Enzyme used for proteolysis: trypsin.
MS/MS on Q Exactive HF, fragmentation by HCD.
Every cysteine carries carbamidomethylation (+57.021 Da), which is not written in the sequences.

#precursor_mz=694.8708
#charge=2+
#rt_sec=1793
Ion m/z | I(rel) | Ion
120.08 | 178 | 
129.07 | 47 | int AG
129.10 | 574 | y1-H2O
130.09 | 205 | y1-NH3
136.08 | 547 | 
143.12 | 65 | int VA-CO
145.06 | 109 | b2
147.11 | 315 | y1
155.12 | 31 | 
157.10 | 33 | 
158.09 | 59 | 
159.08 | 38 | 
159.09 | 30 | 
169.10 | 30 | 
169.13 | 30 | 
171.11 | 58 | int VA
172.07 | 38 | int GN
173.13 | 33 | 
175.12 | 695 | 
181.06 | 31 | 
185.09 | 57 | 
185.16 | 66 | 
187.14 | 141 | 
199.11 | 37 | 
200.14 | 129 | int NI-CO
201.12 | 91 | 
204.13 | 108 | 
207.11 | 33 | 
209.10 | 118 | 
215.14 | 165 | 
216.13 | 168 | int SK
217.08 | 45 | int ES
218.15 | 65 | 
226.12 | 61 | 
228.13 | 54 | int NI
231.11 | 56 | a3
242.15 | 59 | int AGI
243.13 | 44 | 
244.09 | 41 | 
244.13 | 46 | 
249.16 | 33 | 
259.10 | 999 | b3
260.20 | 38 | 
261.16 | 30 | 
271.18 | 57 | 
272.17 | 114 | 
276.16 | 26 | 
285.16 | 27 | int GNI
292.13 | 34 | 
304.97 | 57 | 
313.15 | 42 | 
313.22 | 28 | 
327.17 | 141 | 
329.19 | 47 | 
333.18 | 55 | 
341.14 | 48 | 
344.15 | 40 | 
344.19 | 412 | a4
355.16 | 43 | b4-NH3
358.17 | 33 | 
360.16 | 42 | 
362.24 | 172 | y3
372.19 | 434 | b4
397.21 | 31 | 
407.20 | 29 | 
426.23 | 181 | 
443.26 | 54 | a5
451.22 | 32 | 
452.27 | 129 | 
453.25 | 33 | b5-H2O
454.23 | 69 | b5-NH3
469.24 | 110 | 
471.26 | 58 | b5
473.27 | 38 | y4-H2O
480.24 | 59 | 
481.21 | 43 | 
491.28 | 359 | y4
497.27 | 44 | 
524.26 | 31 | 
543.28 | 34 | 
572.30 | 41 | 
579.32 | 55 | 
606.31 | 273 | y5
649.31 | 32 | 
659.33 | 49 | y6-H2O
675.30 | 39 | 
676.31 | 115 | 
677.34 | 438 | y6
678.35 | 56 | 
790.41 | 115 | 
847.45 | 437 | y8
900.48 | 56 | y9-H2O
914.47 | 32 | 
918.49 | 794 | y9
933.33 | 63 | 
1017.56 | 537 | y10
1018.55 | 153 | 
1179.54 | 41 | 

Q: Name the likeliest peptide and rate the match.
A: SGNIVAGIAN[+0.9840]ESKK 99%

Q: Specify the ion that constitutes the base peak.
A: m/z 259.10 is assigned as b3, that is, the first 3 residues (SGN), charge 1+.

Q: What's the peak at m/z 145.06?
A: At m/z 145.06: b2, corresponding to the first 2 residues (SG), charge 1+.